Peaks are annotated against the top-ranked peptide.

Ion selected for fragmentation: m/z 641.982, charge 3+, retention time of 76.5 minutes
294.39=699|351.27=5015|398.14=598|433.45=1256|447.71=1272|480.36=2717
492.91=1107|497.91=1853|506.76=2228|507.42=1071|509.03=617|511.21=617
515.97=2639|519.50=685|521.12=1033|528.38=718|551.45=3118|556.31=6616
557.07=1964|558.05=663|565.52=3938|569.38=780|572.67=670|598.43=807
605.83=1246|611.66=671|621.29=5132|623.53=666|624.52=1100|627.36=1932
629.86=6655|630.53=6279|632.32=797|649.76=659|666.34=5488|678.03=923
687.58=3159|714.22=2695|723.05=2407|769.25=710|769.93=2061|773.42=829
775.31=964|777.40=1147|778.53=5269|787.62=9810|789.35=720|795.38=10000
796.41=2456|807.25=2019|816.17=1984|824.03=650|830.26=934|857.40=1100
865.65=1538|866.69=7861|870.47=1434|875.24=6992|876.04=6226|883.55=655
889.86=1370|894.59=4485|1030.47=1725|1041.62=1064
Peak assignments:
294.39	y2 +LR[Label:13C(6)]
351.27	y3 +G
480.36	y4 +E
551.45	y5 +A
666.34	y6 +D
795.38	y7 +E
398.14	y7++
894.59	y8 +V
1041.62	y9 +F
883.55	b9
1030.47	b10 +F
515.97	b10++
565.52	b11++ +V
629.86	b12++ +E
687.58	b13++ +D
723.05	b14++ +A
787.62	b15++ +E
816.17	b16++ +G
777.40	y7-H2O
433.45	b9-H2O++
506.76	b10-H2O++
Ranking: {"VHAC[Carbamidomethyl]IGGTSFVEDAEGLR[Label:13C(6)]": "confident"}
Formula: C75[13C]6H128N24O28S
Calculated mass: 1922.9252 Da
Backbone bonds with an ion: 8 of 17
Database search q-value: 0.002
Source protein: ATP-dependent RNA helicase eIF4A (TIF1, P10081)
Location: 121-138
Precursor neutral mass: 1922.924 Da

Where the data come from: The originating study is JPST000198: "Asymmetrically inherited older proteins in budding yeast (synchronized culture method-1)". Sample organism: Saccharomyces cerevisiae. The digest was prepared with trypsin. The instrument was LTQ Orbitrap. Fragments were measured at unit resolution, so match them within 0.5 m/z.